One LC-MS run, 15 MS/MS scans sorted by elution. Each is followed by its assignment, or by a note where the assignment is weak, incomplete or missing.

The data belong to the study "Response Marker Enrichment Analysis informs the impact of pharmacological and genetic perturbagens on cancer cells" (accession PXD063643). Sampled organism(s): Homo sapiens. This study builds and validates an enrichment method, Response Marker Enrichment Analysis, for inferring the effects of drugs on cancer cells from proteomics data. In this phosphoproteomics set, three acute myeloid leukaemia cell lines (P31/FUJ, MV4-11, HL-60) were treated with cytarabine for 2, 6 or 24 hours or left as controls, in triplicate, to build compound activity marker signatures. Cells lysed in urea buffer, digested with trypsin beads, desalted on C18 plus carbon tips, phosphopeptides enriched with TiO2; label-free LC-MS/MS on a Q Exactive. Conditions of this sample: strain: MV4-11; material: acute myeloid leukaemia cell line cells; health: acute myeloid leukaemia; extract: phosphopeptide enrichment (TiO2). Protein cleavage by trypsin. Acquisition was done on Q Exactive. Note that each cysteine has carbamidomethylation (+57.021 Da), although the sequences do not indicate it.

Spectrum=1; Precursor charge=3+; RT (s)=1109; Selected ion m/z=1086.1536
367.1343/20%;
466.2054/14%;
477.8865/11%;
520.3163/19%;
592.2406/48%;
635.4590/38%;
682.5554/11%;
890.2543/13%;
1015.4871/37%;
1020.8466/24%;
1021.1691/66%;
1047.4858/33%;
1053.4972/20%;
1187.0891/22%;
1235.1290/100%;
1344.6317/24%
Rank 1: DHNVGS[Phospho]PPKS[Phospho]PTHASPQHTQTEKDYPLK 0.20 / DHNVGS[Phospho]PPKSPTHAS[Phospho]PQHTQTEKDYPLK 0.20 / DHNVGS[Phospho]PPKSPTHASPQHTQT[Phospho]EKDYPLK 0.05 / DHNVGS[Phospho]PPKSPTHASPQHT[Phospho]QTEKDYPLK 0.05
Assignments under the best match: y4 (520.3163), y20^2 (1187.0891), b3 (367.1343), b4 (466.2054), y22-98^2 (1235.1290), b6-98 (592.2406), parent-98^3 (1053.4972)

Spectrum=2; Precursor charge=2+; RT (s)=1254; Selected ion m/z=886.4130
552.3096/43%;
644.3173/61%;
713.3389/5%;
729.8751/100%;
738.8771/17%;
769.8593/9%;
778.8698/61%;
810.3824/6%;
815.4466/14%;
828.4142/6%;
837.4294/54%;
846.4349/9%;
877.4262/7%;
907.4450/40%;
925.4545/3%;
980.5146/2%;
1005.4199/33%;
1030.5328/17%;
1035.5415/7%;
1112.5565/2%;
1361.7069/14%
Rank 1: TNPPTQKPPS[Phospho]PPMSGR 0.90
Monoisotopic mass: 1770.8124 Da; Protein: Abl interactor 1 (ABI1, Q8IZP0); Protein positions: 174-189; Order taken from the database: T1-N2, P3-K7, P8-S10, P11-R16
Assignments: y6 (644.3173), y9 (1005.4199), y14^2 (778.8698), y7-98 (713.3389), y8-98 (810.3824), y9-98 (907.4450), y10-98 (1035.5415), y13-98 (1361.7069), y14-98^2 (729.8751), y14-18^2 (769.8593), b8-18 (846.4349), b10-98 (1030.5328), parent-98^2 (837.4294)

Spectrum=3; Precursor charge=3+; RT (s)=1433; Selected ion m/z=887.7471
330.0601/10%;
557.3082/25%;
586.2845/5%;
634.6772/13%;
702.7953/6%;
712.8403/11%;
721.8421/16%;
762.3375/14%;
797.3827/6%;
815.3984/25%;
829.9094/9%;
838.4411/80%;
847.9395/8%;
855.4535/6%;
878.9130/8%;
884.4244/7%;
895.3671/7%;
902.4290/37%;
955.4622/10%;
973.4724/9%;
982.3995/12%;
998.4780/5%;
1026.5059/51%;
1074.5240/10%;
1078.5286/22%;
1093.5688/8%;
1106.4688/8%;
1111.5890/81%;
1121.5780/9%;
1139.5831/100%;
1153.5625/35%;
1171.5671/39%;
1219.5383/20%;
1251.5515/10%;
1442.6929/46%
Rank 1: ATAS[Phospho]PRPSSGNIPSSPTASGGGSPTSPR 0.55 / AT[Phospho]ASPRPSSGNIPSSPTASGGGSPTSPR 0.10 / ATASPRPS[Phospho]SGNIPSSPTASGGGSPTSPR 0.10 / ATASPRPSS[Phospho]GNIPSSPTASGGGSPTSPR 0.10
Protein: Bridging integrator 2 (BIN2, Q9UBW5); Protein positions: 422-449
Assignments under the best match: y5 (557.3082), y9 (815.3984), y10 (902.4290), y11 (973.4724), y12 (1074.5240), y13 (1171.5671), y13^2 (586.2845), y16 (1442.6929), y16^2 (721.8421), b11 (1106.4688), b12 (1219.5383), y9-18 (797.3827), y10-18 (884.4244), y11-18 (955.4622), y13-18 (1153.5625), y16-18^2 (712.8403), b12-98 (1121.5780)

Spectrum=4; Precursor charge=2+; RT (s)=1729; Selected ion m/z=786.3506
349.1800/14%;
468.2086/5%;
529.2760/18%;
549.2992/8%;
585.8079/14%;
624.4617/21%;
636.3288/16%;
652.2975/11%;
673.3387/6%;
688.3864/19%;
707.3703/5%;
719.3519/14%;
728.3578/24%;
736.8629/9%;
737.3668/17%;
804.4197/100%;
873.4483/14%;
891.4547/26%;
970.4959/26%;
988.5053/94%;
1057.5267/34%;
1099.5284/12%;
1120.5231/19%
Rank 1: ESSLS[Phospho]PSPASSISSR 0.98
Monoisotopic mass: 1570.6876 Da; Protein: Nuclear factor of activated T-cells, cytoplasmic 3 (NFATC3, Q12968); Protein positions: 159-173; Order taken from the database: E1-S5, S11-I12, S13-R15
Assignments: y3 (349.1800), y5 (549.2992), y6 (636.3288), y7 (707.3703), y8 (804.4197), y9 (891.4547), y10 (988.5053), y9-18 (873.4483), y10-18 (970.4959), y11-98 (1057.5267), y11-98^2 (529.2760), y12-98^2 (585.8079), parent-98^2 (737.3668)

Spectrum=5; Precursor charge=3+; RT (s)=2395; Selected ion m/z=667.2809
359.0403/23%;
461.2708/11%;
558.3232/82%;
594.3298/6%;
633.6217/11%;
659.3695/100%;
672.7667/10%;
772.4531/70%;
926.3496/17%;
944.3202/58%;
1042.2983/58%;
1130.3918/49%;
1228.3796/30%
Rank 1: KDDS[Phospho]DDDGGGWITPSNIK 0.90
Monoisotopic mass: 1998.8208 Da; Protein: RNA-binding protein NOB1 (NOB1, Q9ULX3); Protein positions: 198-215; Order taken from the database: K1-G10, S15-K18
Assignments: y4 (461.2708), y5 (558.3232), y6 (659.3695), y7 (772.4531), b10 (1042.2983), b11 (1228.3796), b10-98 (944.3202), b11-98 (1130.3918), b13-98^2 (672.7667)

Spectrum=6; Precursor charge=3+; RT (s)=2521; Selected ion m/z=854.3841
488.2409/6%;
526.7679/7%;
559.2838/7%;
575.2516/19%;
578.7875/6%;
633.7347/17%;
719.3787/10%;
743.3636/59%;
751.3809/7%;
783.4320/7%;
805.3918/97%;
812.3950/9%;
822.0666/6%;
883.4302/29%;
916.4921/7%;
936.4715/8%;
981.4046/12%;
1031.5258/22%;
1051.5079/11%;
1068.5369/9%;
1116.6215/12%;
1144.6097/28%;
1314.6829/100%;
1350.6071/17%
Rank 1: SGLAFSRPSQLST[Phospho]PAAS[Phospho]PSASEPR 0.60 / SGLAFSRPSQLS[Phospho]TPAAS[Phospho]PSASEPR 0.30
Protein: F-box/WD repeat-containing protein 9 (FBXW9, Q5XUX1); Protein positions: 43-66
Assignments under the best match: y4 (488.2409), y5 (559.2838), y7 (743.3636), y9 (981.4046), y11^2 (575.2516), b7 (719.3787), b10 (1031.5258), b11 (1144.6097), y8-98 (812.3950), y9-98 (883.4302), y11-98 (1051.5079), b13-98 (1314.6829), a11 (1116.6215)

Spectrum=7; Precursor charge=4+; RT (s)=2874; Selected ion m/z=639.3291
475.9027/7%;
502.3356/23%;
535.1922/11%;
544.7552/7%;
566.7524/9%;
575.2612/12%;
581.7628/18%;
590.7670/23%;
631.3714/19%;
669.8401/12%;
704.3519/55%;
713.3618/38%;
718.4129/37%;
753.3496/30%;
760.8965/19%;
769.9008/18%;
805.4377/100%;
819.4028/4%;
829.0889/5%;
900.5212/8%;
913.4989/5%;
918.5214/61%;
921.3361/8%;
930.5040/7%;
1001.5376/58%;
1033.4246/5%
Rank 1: APEKPLHEVPS[Phospho]GNSLLSSETILR 0.85
Monoisotopic mass: 2553.2840 Da; Protein: SH3 domain-containing kinase-binding protein 1 (SH3KBP1, Q96B97); Protein positions: 69-91; Order taken from the database: A1-V9, P10-L15, T20-R23
Assignments: y4 (502.3356), y5 (631.3714), y6 (718.4129), y7 (805.4377), y8 (918.5214), b9 (1001.5376), y8-18 (900.5212), b13-98^2 (669.8401), b14-98^2 (713.3618), b14-18^2 (753.3496), b15-98^2 (769.9008)

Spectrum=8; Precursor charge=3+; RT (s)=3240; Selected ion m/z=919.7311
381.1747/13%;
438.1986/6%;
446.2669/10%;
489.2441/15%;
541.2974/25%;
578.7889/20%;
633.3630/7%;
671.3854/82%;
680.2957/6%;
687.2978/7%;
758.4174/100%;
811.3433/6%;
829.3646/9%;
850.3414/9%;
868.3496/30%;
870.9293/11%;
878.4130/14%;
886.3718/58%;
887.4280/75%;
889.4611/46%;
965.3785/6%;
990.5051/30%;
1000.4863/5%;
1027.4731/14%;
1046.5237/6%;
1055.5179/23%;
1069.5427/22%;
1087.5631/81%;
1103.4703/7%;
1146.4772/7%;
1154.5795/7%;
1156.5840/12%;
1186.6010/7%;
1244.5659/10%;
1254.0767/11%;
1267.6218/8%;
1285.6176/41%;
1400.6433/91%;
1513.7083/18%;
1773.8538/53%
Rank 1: GPPEGSETMPYIDES[Phospho]PTMSPQLSAR 0.99
Monoisotopic mass: 2756.1711 Da; Protein: Active breakpoint cluster region-related protein (ABR, Q12979); Protein positions: 39-63; Order taken from the database: G1-E4, S6-M9, P10-Y11, I12-S15, P20-Q21, L22-R25
Assignments: y4 (446.2669), y6 (671.3854), y7 (758.4174), y8 (889.4611), y9 (990.5051), y10 (1087.5631), b4 (381.1747), b5 (438.1986), b9 (886.3718), b11 (1146.4772), y10-18 (1069.5427), y11-98 (1156.5840), y11-98^2 (578.7889), y12-98 (1285.6176), y13-98 (1400.6433), y14-98 (1513.7083), y16-98 (1773.8538), y16-98^2 (887.4280), b9-18 (868.3496)

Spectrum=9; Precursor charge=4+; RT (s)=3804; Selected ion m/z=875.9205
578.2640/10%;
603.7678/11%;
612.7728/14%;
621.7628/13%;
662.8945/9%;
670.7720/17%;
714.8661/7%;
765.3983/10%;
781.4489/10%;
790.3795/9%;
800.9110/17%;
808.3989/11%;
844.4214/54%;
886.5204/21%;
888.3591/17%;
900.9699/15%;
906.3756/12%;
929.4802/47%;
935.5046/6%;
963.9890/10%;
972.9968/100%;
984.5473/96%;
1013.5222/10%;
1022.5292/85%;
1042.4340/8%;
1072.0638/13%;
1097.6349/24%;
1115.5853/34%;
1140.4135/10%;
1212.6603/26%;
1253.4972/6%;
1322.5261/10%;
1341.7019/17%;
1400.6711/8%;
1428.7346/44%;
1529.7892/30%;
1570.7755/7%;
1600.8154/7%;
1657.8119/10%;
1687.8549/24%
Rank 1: EVS[Phospho]SRPST[Phospho]PGLSVVSGISATSEDIPNKIEDLR 0.20 / EVSS[Phospho]RPST[Phospho]PGLSVVSGISATSEDIPNKIEDLR 0.20 / EVSSRPS[Phospho]T[Phospho]PGLSVVSGISATSEDIPNKIEDLR 0.20 / EVS[Phospho]SRPS[Phospho]TPGLSVVSGISATSEDIPNKIEDLR 0.10
Assignments under the best match: y8 (984.5473), y9 (1097.6349), y10 (1212.6603), y11 (1341.7019), y12 (1428.7346), y12^2 (714.8661), y13 (1529.7892), y13^2 (765.3983), y14 (1600.8154), y14^2 (800.9110), y15 (1687.8549), y15^2 (844.4214), y16^2 (900.9699), y17^2 (929.4802), y18^2 (972.9968), y19^2 (1022.5292), y20^2 (1072.0638), y21^2 (1115.5853), y18-18^2 (963.9890), y19-18^2 (1013.5222), b8-98 (906.3756), b10-18 (1140.4135), b11-18 (1253.4972), b12-18^2 (670.7720)

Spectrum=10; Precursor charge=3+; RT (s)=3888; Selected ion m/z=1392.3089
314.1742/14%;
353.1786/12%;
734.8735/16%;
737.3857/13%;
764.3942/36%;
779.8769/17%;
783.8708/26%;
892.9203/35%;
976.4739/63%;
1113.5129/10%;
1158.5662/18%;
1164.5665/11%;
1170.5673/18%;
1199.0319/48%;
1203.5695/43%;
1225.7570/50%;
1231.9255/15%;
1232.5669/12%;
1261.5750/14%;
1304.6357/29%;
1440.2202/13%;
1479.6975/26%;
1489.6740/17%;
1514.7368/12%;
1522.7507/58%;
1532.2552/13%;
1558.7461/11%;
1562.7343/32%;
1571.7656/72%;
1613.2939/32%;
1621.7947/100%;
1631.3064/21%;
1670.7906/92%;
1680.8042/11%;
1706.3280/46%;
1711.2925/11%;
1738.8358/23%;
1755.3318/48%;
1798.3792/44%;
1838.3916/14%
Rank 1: LAEAPSPAPTPSPT[Phospho]PVEDLGPQTSTSPGRLS[Phospho]PDFAEELR 0.30 / LAEAPSPAPTPSPTPVEDLGPQTSTS[Phospho]PGRLS[Phospho]PDFAEELR 0.30 / LAEAPSPAPTPS[Phospho]PTPVEDLGPQTSTSPGRLS[Phospho]PDFAEELR 0.10 / LAEAPSPAPTPSPTPVEDLGPQTS[Phospho]TSPGRLS[Phospho]PDFAEELR 0.10
Assignments under the best match: y6 (764.3942), y8 (976.4739), y13^2 (783.8708), b3 (314.1742), b8 (737.3857), y10-98 (1158.5662), y13-98^2 (734.8735), y27-98^2 (1479.6975), y29-98^2 (1571.7656), y31-98^2 (1670.7906), y31-17^2 (1711.2925), y32-98^2 (1706.3280), y34-98^2 (1798.3792)

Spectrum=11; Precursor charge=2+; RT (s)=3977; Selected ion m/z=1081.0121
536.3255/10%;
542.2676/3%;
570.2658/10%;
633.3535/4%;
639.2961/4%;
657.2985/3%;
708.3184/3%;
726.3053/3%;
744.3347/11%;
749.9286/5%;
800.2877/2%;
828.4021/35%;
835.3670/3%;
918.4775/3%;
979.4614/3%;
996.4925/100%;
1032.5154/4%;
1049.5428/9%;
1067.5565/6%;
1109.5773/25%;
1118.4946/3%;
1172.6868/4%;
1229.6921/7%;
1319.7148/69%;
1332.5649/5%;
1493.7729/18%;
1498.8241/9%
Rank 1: GLS[Phospho]SGWSSPLLPAPVCNPNK 0.45 / GLSS[Phospho]GWSSPLLPAPVCNPNK 0.45
Protein: PAS domain-containing serine/threonine-protein kinase (PASK, Q96RG2); Protein positions: 113-132
Assignments under the best match: y7 (828.4021), y9 (996.4925), y10 (1109.5773), y12 (1319.7148), y14 (1493.7729), y9-17 (979.4614), b6-98 (570.2658), b7-98 (657.2985), b8-98 (744.3347), b11-98 (1067.5565), int(PAPVCN) (639.2961)

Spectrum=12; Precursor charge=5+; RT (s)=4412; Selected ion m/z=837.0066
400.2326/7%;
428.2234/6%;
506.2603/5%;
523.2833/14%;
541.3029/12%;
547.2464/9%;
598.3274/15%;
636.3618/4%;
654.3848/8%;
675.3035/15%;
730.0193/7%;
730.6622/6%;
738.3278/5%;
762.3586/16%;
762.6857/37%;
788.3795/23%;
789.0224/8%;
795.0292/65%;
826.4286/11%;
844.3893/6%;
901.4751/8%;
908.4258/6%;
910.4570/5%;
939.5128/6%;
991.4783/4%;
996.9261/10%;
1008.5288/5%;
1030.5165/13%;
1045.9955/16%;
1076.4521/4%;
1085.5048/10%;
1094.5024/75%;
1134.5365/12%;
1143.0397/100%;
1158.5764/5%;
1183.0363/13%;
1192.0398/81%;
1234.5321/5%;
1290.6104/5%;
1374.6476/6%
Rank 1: EALNIIGDISTSTVSTPVPPPVDDTWLQSASSHS[Phospho]PTPQR 0.70 / EALNIIGDISTSTVSTPVPPPVDDTWLQSASS[Phospho]HSPTPQR 0.10 / EALNIIGDISTSTVSTPVPPPVDDTWLQSAS[Phospho]SHSPTPQR 0.10
Protein: Dynamin-2 (DNM2, P50570); Protein positions: 731-769
Assignments under the best match: y3 (400.2326), y5 (598.3274), y9 (1076.4521), y11 (1234.5321), y13^2 (738.3278), y17^2 (996.9261), y20^3 (762.6857), y21^2 (1192.0398), y21^3 (795.0292), b5 (541.3029), b6 (654.3848), b8 (826.4286), b9 (939.5128), y19-98^2 (1045.9955), y21-98^2 (1143.0397), y21-18^2 (1183.0363), b5-18 (523.2833), b6-18 (636.3618), b10-18 (1008.5288), int(PPPVD) (506.2603)

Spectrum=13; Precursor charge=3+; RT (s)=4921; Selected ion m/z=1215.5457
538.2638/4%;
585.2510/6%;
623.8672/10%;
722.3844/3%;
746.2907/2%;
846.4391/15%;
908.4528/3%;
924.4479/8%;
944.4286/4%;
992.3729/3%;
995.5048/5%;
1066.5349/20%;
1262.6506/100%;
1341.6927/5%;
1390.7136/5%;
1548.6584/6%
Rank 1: no confident match

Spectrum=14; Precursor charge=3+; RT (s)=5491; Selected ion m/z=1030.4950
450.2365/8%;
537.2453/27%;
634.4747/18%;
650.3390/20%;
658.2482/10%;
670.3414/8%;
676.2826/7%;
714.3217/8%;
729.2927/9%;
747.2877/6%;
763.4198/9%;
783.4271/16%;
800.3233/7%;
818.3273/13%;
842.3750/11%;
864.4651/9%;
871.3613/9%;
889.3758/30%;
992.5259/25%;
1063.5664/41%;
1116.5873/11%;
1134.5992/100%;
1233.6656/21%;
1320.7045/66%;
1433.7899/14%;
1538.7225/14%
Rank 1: S[Phospho]MSETGTAAAPGVSSELLSVAAQTLLSSDTK 0.35 / SMS[Phospho]ETGTAAAPGVSSELLSVAAQTLLSSDTK 0.20 / SMSETGT[Phospho]AAAPGVSSELLSVAAQTLLSSDTK 0.15 / SMSET[Phospho]GTAAAPGVSSELLSVAAQTLLSSDTK 0.10
Assignments under the best match: y5 (537.2453), y6 (650.3390), y7 (763.4198), y8 (864.4651), y9 (992.5259), y10 (1063.5664), y11 (1134.5992), y12 (1233.6656), y13 (1320.7045), y14 (1433.7899), y11-18 (1116.5873), b8-98 (747.2877), b9-98 (818.3273), b10-98 (889.3758)

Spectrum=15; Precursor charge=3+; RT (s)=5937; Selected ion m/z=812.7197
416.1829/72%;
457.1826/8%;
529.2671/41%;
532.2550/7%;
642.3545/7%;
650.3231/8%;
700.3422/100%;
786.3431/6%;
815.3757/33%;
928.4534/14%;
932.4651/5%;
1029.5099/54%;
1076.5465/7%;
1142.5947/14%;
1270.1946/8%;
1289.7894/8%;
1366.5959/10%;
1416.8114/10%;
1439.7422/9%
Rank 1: [Acetyl]-MELILSTS[Phospho]PAELTLDPACQPK 0.75 / [Acetyl]-MELILST[Phospho]SPAELTLDPACQPK 0.10 / [Acetyl]-MELILS[Phospho]TSPAELTLDPACQPK 0.10
Protein: N-alpha-acetyltransferase 80 (NAA80, Q93015); Protein positions: 1-21
Assignments under the best match: y4 (532.2550), y6 (700.3422), y7 (815.3757), y8 (928.4534), y9 (1029.5099), y10 (1142.5947), y13 (1439.7422), b3 (416.1829), b4 (529.2671), b5 (642.3545)